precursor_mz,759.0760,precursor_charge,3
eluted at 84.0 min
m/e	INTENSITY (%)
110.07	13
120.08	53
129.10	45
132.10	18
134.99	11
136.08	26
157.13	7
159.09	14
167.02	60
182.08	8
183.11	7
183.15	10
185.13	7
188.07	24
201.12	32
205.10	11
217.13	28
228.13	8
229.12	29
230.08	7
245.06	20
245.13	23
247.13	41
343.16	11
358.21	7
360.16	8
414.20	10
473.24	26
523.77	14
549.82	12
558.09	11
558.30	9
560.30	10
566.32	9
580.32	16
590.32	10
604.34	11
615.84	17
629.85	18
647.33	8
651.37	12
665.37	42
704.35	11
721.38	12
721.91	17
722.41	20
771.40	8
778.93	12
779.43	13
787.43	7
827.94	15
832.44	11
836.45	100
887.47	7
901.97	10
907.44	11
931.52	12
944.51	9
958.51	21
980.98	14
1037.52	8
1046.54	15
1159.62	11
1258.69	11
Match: RAAFNSGKVDIVAINDPFIDL (confidence 0.99)
Chemical formula: C103H163N27O31
Theoretical neutral mass: 2274.2008 Da
Precursor error: +2.3 ppm
Explained intensity: 60%
Backbone bonds with an ion: 15 of 20
Neutral mass: 2274.206 Da
Residues the ladder does not order: R1-N5, P17-F18
Identified fragments:
- 120.08: imm F
- 132.10: y1+
- 157.13: internal-AI-CO
- 185.13: internal-AI
- 217.13: internal-PF-CO
- 228.13: internal-IN
- 229.12: y2-H2O+
- 230.08: internal-ND
- 245.13: internal-PF
- 247.13: y2+
- 343.16: internal-IND
- 358.21: internal-PFI
- 360.16: internal-DPF
- 414.20: internal-AIND
- 473.24: internal-DPFI
- 523.77: b10++
- 560.30: b5+
- 580.32: b11++
- 604.34: y5+
- 629.85: b12++
- 647.33: b6+
- 665.37: b13++
- 704.35: b7+
- 721.91: b14++
- 722.41: b14++ 13C
- 778.93: b15++
- 779.43: b15++ 13C
- 827.94: b16-NH3++
- 832.44: b8+
- 836.45: b16++
- 931.52: b9+
- 958.51: b18++
- 1046.54: b10+
- 1159.62: b11+
- 1258.69: b12+

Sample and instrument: Organisms in this study: Escherichia coli and Homo sapiens. Recorded for this sample: strain: A549; material: cells. No protease digestion was performed before the peptides were measured. Fragmentation was carried out by HCD, with Orbitrap Exploris 480 as the instrument.